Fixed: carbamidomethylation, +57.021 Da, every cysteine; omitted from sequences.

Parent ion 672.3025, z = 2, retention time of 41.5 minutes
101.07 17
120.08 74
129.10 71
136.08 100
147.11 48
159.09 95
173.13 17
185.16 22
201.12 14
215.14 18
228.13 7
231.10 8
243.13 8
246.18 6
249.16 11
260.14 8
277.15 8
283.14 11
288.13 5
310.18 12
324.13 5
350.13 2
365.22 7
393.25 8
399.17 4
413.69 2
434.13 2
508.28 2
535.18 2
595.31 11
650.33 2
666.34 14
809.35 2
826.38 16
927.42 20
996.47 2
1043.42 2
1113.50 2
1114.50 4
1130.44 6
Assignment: ETWTCASDFVK [near certain]
Mods: only the fixed ones
Monoisotopic mass: 1342.5864 Da
Intensity explained: 59%
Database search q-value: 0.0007
Neutral mass: 1342.590 Da
Order taken from the database: E1-T2
Peak identities:
mz,ion
159.09,imm W
120.08,imm F
129.10,y1-H2O
147.11,y1
927.42,y8
826.38,y7
666.34,y6
595.31,y5
260.14,internal-TW-CO
393.25,y3
231.10,b2
246.18,y2
288.13,internal-TW
399.17,b3-H2O
350.13,internal-SDF
1113.50,y9
434.13,internal-CASD
508.28,y4
809.35,y7-NH3
413.69,y7(2+)

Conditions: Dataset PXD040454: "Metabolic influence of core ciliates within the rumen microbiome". This sample is of Capra hircus origin. Conditions of this sample: material: rumen fluid. Protease: trypsin. The instrument was Q Exactive HF.